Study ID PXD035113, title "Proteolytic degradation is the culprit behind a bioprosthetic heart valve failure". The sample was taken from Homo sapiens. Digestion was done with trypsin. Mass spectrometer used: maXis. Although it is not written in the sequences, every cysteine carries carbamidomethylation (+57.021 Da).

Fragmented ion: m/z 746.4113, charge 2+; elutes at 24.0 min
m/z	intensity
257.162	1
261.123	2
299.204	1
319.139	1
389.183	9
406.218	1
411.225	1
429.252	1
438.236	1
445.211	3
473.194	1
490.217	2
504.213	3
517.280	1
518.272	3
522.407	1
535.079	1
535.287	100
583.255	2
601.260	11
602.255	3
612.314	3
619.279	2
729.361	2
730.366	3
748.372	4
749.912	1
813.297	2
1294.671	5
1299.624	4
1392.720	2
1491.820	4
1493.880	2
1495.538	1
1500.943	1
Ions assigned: 319.139 (y2), 1491.820 (precursor)
Possible peptides: {"VVAGVANALAHR[Methyl]YH": "25%"}